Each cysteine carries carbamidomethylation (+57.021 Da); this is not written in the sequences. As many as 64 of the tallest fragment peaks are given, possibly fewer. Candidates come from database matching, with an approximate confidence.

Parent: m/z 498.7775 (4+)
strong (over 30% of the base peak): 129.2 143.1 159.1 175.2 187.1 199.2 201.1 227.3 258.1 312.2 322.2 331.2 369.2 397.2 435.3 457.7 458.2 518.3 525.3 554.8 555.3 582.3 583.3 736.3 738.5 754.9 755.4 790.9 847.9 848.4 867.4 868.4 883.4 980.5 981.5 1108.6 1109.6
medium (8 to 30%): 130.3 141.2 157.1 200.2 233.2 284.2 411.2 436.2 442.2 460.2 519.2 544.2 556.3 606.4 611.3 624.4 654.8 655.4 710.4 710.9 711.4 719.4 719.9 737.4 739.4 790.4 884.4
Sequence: ILADAAESLKLENVNVHR
Assignment confidence: 99%
Modifications: none | Elemental formula: C86H146N26O28 | Theoretical neutral mass: 1991.0800 Da | Protein match: S-methyl-5'-thioadenosine phosphorylase (mtnP, Q10YC7) | Position in protein: 140-157 | Protein's organism: Trichodesmium erythraeum | Neutral mass: 1991.081 Da
Fragment annotation:
157.1,y1-H2O
175.2,y1
199.2,a2
227.3,b2
312.2,y2
411.2,y3
525.3,y4
554.8,y9(2+)
555.3,b6
606.4,y5-H2O
611.3,y10(2+)
624.4,y5
654.8,y11(2+)
710.4,y12-H2O(2+)
719.4,y12(2+)
738.5,y6
739.4,y6 13C
755.4,y13(2+)
790.9,y14(2+)
848.4,y15(2+)
867.4,y7
868.4,y7 13C
883.4,y16(2+)
980.5,y8
981.5,y8 13C
1108.6,y9
1109.6,y9 13C

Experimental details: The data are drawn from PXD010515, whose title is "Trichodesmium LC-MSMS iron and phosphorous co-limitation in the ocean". In terms of species, the sample is from Trichodesmium erythraeum IMS101. Sample conditions: strain: IMS101. The proteins underwent trypsin digestion. Instrument for these spectra: Orbitrap Fusion. Fragments were measured at unit resolution, so match them within 0.5 m/z.